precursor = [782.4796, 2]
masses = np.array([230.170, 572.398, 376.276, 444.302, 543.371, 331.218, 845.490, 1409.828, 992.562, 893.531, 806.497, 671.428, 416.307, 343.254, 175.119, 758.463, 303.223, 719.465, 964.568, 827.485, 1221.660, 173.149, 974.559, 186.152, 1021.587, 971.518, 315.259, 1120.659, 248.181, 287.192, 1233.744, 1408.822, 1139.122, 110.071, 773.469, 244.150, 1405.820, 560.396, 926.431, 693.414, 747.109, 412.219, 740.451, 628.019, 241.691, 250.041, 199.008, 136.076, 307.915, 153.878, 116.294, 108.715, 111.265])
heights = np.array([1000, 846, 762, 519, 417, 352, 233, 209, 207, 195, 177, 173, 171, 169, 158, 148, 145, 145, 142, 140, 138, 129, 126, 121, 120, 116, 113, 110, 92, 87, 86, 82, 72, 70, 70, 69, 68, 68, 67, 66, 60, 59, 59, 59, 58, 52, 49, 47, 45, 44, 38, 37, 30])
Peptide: (+229.16)-TIVQSSFPVK(+229.16) - confident
Formula: C67[13C]8H124N14[15N]2O19; Precursor mass error: +0.6 ppm; Intensity explained: 72%; Cleavages seen: 8 of 9; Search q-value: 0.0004; Protein: Integrator complex subunit 8 (INTS8, A0A8C0TEP3); Location: 153-162; Order not fixed by the main ion series: P8-V9
Peak annotations: [(230.170, "cleaved tag"), (572.398, "y3"), (376.276, "y1"), (444.302, "b2"), (543.371, "b3"), (331.218, "b1"), (845.490, "b6"), (992.562, "b7"), (893.531, "y6"), (806.497, "y5"), (671.428, "b4"), (416.307, "a2"), (758.463, "b5"), (303.223, "a1"), (719.465, "y4"), (964.568, "a7"), (827.485, "b6-H2O"), (974.559, "b7-H2O"), (1021.587, "y7"), (1120.659, "y8"), (1233.744, "y9"), (773.469, "precursor-H2O++"), (740.451, "b5-H2O")]

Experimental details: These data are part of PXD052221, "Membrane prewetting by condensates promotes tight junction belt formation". Source species: Canis lupus familiaris. APEX2 biotin-phenol labelling, SP3 digestion with trypsin, TMT10plex labelling, high-pH fractionation into 6 fractions, nanoLC on Orbitrap Fusion Lumos, data-dependent acquisition. Recorded for this sample: strain: MDCK-II. Proteolysis: trypsin. Tandem mass spectra were obtained on Orbitrap Fusion Lumos.